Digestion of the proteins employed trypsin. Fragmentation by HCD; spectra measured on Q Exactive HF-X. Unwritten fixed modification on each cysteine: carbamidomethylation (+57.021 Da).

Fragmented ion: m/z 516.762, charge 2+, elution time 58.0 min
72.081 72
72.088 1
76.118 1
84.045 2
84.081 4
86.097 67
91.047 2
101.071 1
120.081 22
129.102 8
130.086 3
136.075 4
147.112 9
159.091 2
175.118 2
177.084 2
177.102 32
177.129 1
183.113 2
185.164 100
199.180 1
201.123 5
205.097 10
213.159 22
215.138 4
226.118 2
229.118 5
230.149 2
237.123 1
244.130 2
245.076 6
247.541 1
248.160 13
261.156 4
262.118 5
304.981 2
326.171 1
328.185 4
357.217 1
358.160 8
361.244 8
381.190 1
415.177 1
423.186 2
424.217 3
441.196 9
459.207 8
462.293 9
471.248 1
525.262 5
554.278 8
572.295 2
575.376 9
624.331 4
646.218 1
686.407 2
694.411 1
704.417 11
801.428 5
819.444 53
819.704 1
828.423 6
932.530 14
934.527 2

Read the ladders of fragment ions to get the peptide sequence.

A precursor at m/z 516.762 with charge 2+ means a neutral mass of 1031.509 Da.

In the y series, reading runs from the C-terminus and begins at water plus a proton (19.018):
y1 147.112: +128.094 = K
y2 261.156: +114.044 = N
y3 424.217: +163.061 = Y
y4 525.262: +101.045 = T
y5 624.331: +99.069 = V
y7 828.423: +204.092 = possibly F + G
Step from the last y ion to MH+: 204.09 = possibly F + G

b series read N-terminus first; origin at a proton (1.007):
b2 205.097: +204.090 = possibly F + G
b3 262.118: +57.021 = G

Across the two ladders, b 262.118 to the complement of y 624.331: 147.07 = F

Sequence with mass gaps: [204.090]GFVTYNK.

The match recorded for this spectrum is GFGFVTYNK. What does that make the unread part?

The gap of 204.090 is GF, calculated 204.090.
Peptide mass: 1031.508 Da (calculated).

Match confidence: 0.99
Fragment annotation: immonium V (72.081) | immonium K-NH3 (84.081) | immonium F (120.081) | y1-H2O (129.102) | y1-NH3 (130.086) | immonium Y (136.075) | y1 (147.112) | a2 (177.102) | b2 (205.097) | y2-NH3 (244.130) | y2 (261.156) | b3 (262.118) | y3 (424.217) | y4 (525.262) | y5 (624.331) | y7 (828.423)
Another precursor seems to contribute: VLDELTLTK, 2+, precursor 516.30. Ions: b2 (213.159) | y2 (248.160) | b3 (328.185) | y3 (361.244) | y4 (462.293) | y5 (575.376) | y6 (704.417) | y7 (819.444) | y8 (932.530)